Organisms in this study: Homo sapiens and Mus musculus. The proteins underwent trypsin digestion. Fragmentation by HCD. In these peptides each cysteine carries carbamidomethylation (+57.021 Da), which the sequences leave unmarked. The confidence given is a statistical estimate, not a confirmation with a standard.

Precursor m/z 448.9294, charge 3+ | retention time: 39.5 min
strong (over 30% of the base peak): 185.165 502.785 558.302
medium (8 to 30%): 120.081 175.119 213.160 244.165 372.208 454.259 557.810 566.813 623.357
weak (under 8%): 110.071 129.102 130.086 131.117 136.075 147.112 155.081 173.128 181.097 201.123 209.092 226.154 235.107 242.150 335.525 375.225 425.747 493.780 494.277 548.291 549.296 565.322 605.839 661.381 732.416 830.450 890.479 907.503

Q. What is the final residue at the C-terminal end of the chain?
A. Arginine, R.

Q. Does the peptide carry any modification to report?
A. No modifications to list.

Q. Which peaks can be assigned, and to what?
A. 120.08: immonium F, 155.08: internal PG, 175.12: y1, 185.17: a2, 213.16: b2, 235.11: internal FS, 242.15: internal LQ, 335.53: y9+++, 375.23: y6++, 425.75: y7++, 454.26: y8++, 493.78: y9-H2O++, 494.28: y9-NH3++, 502.79: y9++, 548.29: y4-NH3, 557.81: y10-H2O++, 558.30: y10-NH3++, 565.32: y4, 566.81: y10++, 623.36: y11++, 661.38: y5-NH3, 732.42: y6-NH3, 890.48: y8-NH3, 907.50: y8

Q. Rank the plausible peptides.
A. VLQPGTALFSRR
Confidence: 0.99
Lower-ranked matches: nothing close